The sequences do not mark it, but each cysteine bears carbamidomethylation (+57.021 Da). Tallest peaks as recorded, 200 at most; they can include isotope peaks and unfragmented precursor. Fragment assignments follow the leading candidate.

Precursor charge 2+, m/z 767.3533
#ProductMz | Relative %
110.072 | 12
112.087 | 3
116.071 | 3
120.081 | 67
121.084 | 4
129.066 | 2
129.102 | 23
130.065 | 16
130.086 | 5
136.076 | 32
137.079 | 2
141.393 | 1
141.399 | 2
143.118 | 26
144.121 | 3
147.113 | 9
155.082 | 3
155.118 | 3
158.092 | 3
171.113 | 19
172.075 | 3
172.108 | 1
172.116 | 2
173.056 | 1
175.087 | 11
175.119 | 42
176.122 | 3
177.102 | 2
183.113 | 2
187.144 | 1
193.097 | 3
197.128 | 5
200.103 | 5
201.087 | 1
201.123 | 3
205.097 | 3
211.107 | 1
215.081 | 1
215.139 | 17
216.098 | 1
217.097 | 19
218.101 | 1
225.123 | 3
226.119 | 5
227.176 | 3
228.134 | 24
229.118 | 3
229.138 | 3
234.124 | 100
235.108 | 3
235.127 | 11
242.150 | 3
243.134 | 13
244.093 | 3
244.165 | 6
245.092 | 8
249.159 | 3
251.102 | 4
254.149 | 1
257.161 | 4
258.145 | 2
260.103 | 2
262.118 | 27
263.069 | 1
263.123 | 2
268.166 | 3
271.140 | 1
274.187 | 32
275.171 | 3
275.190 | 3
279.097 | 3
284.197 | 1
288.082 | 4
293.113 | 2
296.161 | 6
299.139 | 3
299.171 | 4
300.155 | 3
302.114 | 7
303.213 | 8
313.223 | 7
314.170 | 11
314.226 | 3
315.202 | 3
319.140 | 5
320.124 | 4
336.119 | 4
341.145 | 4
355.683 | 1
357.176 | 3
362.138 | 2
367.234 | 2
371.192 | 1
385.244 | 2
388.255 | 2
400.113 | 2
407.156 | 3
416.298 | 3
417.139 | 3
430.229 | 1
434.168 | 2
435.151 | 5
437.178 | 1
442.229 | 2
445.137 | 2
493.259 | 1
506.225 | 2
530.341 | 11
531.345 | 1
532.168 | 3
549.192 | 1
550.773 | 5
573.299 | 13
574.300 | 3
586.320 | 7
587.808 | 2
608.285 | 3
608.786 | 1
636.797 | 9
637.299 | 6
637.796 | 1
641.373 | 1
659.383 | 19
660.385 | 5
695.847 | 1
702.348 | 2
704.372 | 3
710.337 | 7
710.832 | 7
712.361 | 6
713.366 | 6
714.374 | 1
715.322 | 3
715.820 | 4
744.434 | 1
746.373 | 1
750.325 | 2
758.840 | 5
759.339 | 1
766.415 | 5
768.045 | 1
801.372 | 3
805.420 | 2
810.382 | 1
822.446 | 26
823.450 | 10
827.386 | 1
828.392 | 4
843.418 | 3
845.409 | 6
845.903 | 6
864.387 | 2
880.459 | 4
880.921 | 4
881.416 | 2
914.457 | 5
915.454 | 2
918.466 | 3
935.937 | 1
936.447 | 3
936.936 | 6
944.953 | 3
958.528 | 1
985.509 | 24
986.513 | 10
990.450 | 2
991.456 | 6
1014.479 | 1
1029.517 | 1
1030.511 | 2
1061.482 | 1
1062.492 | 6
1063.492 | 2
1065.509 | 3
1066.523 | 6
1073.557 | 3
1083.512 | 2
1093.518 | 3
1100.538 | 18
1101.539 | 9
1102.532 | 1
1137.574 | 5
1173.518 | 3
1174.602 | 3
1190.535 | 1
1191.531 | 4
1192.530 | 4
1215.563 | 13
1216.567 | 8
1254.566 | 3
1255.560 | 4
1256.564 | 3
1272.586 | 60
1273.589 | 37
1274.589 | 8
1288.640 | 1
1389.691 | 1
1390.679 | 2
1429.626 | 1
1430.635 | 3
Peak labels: 234.124 is a2, 120.081 is immonium F, 1272.586 is y10, 175.119 is y1, 1273.589 is y10 iso1, 136.076 is immonium Y, 262.118 is b2, 822.446 is y6, 228.134 is NL internal, 985.509 is y7, 659.383 is y5, 1100.538 is y8, 1215.563 is y9, 235.127 is a2 iso1, 530.341 is y4, 986.513 is y7 iso1, 823.450 is y6 iso1, 636.797 is y10^2+, 1101.539 is y8 iso1, 245.092 is b2-NH3, 1216.567 is y9 iso1, 1274.589 is y10 iso2, 303.213 is y2, 710.337 is y11^2+, 302.114 is b3-NH3, 637.299 is y10^2+ iso1, 660.385 is y5 iso1, 319.140 is b3, 550.773 is y8^2+, 435.151 is FGDD internal, 758.840 is p-NH3^2+, 121.084 is immonium F iso1, 1255.560 is y10-NH3, 288.082 is GDD internal, 320.124 is FGD internal, 251.102 is DY-CO internal, 205.097 is FG internal, 1254.566 is y10-H2O, 229.138 is NL internal iso1, 158.092 is y1-NH3, 608.285 is y9^2+, 417.139 is b4-NH3, 407.156 is YEN internal, 1256.564 is y10-NH3 iso1, 357.176 is ENL internal, 279.097 is DY internal, 532.168 is b5-NH3, 176.122 is y1 iso1, 244.093 is EN internal, 416.298 is y3, 112.087 is immonium R-NH3, 434.168 is b4, 805.420 is y6-NH3, 263.123 is b2 iso1, 1083.512 is y8-NH3, 137.079 is immonium Y iso1, 177.102 is FG-CO internal, 293.113 is YE internal, 531.345 is y4 iso1, 493.259 is y7^2+, 637.796 is y10^2+ iso2, 173.056 is GD internal, 608.786 is y9^2+ iso1, 216.098 is EN-CO internal, 759.339 is p-NH3^2+ iso1, 549.192 is b5, 641.373 is y5-H2O
Call: NFGDDYYENLKR
Posterior probability: 99%
Alternative assignments: nothing close
PTMs: none; Chemical formula: C68H96N18O23; Mass error: +1.6 ppm; From protein: Aminotransferase (Cthe_2793, A3DJ63); Location: 278-289; Species: Acetivibrio thermocellus; Termini: one end was not made by the enzyme; Residues whose order the peaks leave open: none

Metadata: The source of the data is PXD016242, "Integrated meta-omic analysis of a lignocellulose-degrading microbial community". The sample: organism: SEM1b microbial consortium (Ruminiclostridium thermocellum, Coprothermobacter proteolyticus, Methanothermobacter thermautotrophicus and others); material: cells from culture; medium: spruce cellulose medium; time: 38 h. Protease: trypsin. Acquisition details: instrument Q Exactive, fragmentation HCD.